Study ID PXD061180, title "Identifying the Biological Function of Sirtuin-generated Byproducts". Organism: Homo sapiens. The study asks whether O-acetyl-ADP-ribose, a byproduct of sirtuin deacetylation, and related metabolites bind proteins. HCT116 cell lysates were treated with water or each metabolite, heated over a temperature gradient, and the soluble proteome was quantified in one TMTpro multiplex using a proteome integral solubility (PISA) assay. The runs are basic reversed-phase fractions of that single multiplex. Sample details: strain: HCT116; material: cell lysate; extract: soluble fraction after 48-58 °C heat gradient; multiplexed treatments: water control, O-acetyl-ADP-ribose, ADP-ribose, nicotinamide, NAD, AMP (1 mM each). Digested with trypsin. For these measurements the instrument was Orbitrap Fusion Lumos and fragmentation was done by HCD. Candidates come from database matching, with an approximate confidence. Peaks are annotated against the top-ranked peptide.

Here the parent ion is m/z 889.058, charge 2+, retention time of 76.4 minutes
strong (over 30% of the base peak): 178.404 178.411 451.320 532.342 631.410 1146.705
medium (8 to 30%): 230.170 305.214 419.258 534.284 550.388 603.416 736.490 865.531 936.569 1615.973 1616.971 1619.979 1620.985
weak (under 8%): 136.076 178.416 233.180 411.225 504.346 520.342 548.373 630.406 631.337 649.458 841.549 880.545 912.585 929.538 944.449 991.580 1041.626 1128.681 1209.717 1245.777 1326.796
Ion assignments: 451.320 [y1+ +K(+304.21)]; 550.388 [y2+ +V]; 649.458 [y3+ +V]; 736.490 [y4+ +S]; 865.531 [y5+ +E]; 936.569 [y6+ +A]; 1146.705 [y8+ +PL]; 1245.777 [y9+ +V]; 419.258 [b1+ +(+304.21)-N]; 532.342 [b2+ +L]; 631.410 [b3+ +V]; 841.549 [b5+ +PL]; 912.585 [b6+ +A]; 1041.626 [b7+ +E]; 1326.796 [b10+ +SVV]; 1209.717 [b9-H2O+]; 504.346 [a2+]; 603.416 [a3+]; 880.545 [p-NH3++]; 411.225 [internal PLAE]; 305.214 [intact tag]
Candidate peptides:
1. (+304.21)-NLVPLAESVVK(+304.21) | 99%
PTMs: a TMTpro tag on the N-terminus and a TMTpro tag on K11; Calculated monoisotopic mass: 1776.1006 Da; Matched intensity: 56%; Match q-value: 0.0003; Species: Homo sapiens; Residues the ladder does not order: P4-L5